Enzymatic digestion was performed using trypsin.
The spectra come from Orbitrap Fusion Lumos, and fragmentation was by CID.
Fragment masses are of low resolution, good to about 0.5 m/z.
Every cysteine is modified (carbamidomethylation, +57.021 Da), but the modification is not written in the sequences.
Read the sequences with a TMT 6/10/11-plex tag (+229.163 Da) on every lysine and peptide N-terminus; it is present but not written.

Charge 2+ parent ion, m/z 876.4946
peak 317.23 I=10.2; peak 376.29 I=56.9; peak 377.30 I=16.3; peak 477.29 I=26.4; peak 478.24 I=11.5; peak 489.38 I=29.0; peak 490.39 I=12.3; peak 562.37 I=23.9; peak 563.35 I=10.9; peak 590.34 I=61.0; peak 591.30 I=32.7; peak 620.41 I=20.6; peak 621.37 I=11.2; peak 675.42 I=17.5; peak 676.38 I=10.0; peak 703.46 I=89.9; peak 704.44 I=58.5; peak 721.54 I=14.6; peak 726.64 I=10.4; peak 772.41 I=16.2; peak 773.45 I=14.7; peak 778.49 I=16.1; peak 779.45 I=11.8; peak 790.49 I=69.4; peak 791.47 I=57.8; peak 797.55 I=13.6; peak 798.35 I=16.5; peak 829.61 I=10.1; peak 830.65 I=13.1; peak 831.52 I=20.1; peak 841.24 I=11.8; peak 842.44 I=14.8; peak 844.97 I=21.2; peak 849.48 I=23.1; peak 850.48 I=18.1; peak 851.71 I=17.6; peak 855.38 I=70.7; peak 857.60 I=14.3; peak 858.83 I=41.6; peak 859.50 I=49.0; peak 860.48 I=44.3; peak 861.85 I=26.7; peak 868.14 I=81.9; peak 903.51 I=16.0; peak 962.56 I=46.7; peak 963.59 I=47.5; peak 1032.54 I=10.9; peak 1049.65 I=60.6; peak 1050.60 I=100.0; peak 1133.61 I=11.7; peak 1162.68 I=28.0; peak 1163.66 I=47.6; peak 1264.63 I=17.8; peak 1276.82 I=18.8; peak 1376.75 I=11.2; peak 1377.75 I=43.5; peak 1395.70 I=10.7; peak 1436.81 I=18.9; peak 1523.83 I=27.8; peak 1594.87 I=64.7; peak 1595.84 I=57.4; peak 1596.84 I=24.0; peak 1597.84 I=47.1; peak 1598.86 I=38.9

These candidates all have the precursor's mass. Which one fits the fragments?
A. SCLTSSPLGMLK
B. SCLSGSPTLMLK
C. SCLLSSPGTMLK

Best fit: C

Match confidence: confident
Peak labels: 376.29 is y1 | 489.38 is y2 | 620.41 is y3 | 721.54 is y4 | 778.49 is y5 | 962.56 is y7 | 1049.65 is y8 | 1162.68 is y9 | 317.23 is b1 | 477.29 is b2 | 590.34 is b3 | 703.46 is b4 | 790.49 is b5 | 1376.75 is b11 | 857.60 is y6-H2O | 1032.54 is y8-NH3 | 772.41 is b5-H2O | 859.50 is b6-H2O | 562.37 is a3 | 675.42 is a4 | 849.48 is a6 | 377.30 is y1 13C | 478.24 is b2 13C | 490.39 is y2 13C